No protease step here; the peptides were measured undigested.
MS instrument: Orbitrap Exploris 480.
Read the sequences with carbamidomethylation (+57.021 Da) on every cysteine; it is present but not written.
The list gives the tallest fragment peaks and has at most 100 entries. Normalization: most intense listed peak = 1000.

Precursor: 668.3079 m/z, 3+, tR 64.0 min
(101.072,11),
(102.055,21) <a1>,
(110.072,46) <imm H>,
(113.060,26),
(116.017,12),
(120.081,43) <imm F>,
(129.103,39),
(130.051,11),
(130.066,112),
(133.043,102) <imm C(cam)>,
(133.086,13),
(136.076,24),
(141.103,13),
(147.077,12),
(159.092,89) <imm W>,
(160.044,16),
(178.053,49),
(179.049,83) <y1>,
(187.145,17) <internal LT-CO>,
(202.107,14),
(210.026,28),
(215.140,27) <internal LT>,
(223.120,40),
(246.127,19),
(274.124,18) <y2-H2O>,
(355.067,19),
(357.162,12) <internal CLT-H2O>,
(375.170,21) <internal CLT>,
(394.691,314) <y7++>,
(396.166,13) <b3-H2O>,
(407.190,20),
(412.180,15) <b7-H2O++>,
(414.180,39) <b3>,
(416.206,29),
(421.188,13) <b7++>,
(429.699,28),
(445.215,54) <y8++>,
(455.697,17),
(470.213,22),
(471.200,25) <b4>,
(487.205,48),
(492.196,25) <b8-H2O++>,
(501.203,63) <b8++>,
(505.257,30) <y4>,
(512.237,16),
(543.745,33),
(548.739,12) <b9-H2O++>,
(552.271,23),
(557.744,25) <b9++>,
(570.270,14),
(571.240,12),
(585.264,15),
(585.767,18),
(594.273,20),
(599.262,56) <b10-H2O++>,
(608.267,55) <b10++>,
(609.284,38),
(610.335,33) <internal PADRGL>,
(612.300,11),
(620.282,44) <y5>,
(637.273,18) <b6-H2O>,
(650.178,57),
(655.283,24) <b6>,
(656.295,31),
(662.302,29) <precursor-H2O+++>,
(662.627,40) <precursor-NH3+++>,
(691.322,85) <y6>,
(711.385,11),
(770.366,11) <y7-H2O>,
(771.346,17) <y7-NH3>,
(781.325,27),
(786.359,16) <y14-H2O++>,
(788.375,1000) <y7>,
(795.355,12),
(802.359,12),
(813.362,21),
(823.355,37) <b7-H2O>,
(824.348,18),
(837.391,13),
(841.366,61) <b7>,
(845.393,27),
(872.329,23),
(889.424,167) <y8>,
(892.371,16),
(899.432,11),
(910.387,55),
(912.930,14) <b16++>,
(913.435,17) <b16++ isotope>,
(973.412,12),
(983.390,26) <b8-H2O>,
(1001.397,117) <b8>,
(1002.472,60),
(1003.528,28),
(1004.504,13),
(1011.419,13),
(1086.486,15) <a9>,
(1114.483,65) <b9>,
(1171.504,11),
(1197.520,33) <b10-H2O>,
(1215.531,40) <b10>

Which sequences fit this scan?
EFHGPSWCLTPADRGLC (probable)

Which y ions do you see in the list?
y1, y4, y5, y6, y7 and y8.

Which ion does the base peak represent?
m/z 788.375 is identified as y7, representing the last 7 residues (PADRGLC), charge 1+.